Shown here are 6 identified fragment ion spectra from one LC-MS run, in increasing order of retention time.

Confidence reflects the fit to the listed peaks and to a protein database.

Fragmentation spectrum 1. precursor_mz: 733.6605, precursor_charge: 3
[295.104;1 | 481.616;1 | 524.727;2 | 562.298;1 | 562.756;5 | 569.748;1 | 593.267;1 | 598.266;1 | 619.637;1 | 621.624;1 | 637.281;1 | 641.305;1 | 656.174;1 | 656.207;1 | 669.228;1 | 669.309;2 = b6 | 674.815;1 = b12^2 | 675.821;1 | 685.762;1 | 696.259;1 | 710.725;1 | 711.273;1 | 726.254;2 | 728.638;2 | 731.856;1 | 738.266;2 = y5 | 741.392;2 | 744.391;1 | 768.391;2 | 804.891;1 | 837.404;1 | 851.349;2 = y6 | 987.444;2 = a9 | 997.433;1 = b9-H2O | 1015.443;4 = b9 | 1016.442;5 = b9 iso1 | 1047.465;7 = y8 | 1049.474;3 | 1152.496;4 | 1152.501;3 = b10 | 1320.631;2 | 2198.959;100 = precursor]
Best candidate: RPC[Carbamidomethyl]PSAVC[Carbamidomethyl]SHPVIQDC[Carbamidomethyl]C[Carbamidomethyl]R 90%
Calculated monoisotopic mass: 2197.9602 Da

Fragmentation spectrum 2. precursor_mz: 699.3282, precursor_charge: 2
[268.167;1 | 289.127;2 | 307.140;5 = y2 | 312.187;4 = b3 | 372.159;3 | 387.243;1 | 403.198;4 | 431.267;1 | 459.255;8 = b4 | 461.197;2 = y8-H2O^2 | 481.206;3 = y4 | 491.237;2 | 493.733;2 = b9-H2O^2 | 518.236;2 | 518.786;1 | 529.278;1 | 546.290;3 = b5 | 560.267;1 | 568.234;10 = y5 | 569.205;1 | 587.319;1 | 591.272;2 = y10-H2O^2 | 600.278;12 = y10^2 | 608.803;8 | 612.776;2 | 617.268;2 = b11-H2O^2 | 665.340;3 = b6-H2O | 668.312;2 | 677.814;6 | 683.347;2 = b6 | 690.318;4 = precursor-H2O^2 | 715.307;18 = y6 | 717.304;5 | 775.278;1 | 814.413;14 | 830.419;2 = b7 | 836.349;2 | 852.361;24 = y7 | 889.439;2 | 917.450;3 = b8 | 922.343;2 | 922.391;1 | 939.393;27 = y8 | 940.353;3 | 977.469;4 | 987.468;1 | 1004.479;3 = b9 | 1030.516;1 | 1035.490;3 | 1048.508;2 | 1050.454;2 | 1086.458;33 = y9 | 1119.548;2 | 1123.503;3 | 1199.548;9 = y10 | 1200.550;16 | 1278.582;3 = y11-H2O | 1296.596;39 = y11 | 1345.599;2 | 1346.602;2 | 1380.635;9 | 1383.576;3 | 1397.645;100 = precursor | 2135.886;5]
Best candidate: TPIFSHFSSSC[Carbamidomethyl]K 99%
Calculated monoisotopic mass: 1396.6445 Da

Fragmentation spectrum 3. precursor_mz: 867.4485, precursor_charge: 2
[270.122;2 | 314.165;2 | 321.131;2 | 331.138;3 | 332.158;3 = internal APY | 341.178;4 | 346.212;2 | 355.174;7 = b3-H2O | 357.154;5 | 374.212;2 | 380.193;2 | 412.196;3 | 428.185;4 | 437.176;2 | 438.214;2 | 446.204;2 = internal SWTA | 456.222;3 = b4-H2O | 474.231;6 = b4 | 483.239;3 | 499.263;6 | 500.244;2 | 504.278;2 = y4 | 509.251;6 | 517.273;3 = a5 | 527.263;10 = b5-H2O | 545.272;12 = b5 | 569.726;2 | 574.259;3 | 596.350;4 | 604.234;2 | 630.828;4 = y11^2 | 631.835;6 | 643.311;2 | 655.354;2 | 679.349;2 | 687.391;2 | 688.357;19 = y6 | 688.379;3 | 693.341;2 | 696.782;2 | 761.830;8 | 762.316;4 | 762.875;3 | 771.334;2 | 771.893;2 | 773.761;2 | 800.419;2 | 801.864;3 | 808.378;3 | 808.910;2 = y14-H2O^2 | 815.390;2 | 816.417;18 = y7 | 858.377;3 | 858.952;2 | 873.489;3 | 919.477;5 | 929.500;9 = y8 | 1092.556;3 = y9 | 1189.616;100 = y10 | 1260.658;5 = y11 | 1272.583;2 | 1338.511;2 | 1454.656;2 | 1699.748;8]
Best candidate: VSWTAPYIQPSEISR 99%
Calculated monoisotopic mass: 1732.8784 Da

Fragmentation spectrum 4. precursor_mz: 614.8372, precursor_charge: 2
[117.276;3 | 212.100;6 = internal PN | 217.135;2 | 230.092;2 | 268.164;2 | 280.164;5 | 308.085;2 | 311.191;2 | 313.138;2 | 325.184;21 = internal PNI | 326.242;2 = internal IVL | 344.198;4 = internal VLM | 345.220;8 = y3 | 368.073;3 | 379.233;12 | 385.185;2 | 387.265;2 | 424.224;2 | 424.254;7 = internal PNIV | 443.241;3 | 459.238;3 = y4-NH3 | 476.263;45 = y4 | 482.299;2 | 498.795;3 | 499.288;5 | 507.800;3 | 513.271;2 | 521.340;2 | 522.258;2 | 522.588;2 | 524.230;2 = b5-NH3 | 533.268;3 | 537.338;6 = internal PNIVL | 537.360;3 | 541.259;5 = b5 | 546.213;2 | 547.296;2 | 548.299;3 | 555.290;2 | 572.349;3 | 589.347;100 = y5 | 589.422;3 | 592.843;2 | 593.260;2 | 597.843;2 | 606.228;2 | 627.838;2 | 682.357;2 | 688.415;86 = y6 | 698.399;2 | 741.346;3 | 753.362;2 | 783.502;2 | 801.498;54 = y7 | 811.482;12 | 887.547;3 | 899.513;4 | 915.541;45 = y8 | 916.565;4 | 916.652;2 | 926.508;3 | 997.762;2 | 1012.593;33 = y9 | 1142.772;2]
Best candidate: TDPNIVLMLGR 99%
Calculated monoisotopic mass: 1227.6645 Da

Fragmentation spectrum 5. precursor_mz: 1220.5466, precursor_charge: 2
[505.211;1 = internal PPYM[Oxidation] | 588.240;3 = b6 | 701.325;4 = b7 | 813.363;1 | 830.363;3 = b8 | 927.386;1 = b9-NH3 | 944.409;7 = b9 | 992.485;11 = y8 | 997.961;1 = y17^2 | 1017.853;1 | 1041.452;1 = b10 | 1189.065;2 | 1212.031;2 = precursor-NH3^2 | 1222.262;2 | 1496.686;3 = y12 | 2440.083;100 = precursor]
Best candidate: C[Carbamidomethyl]LGDAALENPPYM[Oxidation]PPLESMYR 90%
Calculated monoisotopic mass: 2439.0909 Da

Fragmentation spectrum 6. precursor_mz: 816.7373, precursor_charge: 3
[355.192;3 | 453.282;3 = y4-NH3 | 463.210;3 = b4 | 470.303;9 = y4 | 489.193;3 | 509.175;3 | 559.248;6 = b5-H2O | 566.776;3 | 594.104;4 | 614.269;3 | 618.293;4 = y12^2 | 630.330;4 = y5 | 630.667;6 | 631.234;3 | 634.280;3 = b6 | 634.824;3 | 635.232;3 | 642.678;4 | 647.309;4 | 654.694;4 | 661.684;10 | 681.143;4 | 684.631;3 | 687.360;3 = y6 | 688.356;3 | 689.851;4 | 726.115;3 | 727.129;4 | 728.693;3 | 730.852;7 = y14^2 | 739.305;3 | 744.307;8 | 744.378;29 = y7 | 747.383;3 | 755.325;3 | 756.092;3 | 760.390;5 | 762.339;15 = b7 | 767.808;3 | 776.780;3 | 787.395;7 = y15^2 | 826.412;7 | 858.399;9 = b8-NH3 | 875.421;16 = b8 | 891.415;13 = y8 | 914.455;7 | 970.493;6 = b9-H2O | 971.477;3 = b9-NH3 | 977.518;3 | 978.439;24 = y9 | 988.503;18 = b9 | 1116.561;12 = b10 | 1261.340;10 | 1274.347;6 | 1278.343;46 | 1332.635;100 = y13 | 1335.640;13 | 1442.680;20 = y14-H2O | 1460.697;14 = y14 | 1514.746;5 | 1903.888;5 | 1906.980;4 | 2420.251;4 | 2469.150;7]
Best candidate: DLFSNGQLIQPSGLSM[Oxidation]GGC[Carbamidomethyl]PVVR 99%
Calculated monoisotopic mass: 2447.1937 Da

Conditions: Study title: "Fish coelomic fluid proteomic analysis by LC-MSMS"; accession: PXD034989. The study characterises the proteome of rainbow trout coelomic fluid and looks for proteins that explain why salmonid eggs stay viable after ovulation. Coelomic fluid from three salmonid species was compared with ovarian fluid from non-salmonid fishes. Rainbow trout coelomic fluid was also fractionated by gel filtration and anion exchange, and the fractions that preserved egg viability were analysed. The peptides result from digestion with trypsin. The peptides were measured on timsTOF Pro.